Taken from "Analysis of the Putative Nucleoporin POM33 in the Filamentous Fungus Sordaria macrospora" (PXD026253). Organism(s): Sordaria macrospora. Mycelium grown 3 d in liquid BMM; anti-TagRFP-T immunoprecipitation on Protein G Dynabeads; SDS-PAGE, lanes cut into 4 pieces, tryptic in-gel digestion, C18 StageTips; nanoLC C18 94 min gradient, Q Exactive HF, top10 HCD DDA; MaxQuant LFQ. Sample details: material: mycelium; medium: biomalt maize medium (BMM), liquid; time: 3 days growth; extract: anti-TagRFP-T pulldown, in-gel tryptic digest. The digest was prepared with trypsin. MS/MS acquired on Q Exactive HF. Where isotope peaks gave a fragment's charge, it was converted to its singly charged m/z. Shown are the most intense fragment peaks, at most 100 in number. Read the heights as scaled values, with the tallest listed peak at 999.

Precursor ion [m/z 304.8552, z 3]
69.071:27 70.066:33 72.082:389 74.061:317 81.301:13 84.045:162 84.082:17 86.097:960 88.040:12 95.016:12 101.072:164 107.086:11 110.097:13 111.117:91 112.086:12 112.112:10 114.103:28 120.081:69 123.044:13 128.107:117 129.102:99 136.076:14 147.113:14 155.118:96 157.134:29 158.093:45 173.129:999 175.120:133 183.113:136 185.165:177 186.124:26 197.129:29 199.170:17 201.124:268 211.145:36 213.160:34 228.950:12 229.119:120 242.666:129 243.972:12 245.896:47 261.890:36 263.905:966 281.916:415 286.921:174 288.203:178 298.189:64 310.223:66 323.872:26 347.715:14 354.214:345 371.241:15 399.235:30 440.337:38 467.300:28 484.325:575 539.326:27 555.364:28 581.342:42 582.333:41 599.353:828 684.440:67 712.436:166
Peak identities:
175.120,y1 +R
371.241,y3 +PV
186.124,y3^2
484.325,y4 +L
242.666,y4^2
712.436,y6 +DI
201.124,b2 +SL
158.093,y1-17
354.214,y3-17
467.300,y4-17
347.715,y6-18^2
183.113,b2-18
173.129,a2
197.129,PV internal
211.145,LP internal
229.119,LD internal
70.066,immonium P
72.082,immonium V
86.097,immonium L/I
88.040,immonium D
112.086,immonium R-17
Best match: SLDILPVR - 80%; or SLIDLPVR - 5%; or another sequence or form - 15%
These differ by one swap of neighbours.
Neutral mass: 911.544 Da